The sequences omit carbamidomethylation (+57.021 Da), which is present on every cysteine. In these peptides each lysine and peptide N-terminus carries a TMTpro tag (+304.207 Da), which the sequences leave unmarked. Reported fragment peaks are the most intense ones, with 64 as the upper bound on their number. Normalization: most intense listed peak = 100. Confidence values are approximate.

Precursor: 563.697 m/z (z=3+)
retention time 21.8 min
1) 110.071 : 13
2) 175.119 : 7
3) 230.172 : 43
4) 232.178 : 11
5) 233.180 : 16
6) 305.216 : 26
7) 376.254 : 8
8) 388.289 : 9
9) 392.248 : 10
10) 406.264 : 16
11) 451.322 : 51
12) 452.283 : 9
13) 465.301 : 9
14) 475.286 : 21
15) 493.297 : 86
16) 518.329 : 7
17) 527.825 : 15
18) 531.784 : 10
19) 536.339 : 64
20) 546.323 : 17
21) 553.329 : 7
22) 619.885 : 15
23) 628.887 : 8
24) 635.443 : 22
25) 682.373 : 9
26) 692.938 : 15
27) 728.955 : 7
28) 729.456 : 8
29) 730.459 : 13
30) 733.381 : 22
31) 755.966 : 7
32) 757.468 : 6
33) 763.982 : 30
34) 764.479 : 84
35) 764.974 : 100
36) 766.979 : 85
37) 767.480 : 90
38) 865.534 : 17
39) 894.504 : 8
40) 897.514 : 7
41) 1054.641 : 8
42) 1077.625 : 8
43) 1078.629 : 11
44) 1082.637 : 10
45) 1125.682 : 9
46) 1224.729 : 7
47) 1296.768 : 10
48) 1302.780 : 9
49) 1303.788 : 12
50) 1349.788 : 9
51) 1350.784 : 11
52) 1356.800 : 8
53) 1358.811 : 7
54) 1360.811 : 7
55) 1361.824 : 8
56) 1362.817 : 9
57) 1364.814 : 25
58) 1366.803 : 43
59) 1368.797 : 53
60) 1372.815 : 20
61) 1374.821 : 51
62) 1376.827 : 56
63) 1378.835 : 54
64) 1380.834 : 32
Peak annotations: [(451.322, "y(1) +K"), (635.443, "y(3) +AL"), (865.534, "y(5) +TE"), (392.248, "b(1) +S"), (1054.641, "b(4) +KTE"), (527.825, "b(4)++"), (1125.682, "b(5) +A"), (619.885, "b(6)++ +L"), (305.216, "intact tag")]
Plausible peptides:
1. SKTEALK	99%
PTMs: only the fixed ones
Matched intensity: 12%
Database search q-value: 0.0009
Observed mass: 1688.069 Da
Stretches of unproven order: T3-E4

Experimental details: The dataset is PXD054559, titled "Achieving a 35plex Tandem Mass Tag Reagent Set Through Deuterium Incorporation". Origin (species): Homo sapiens. The protease used was trypsin. Peptide fragmentation: HCD.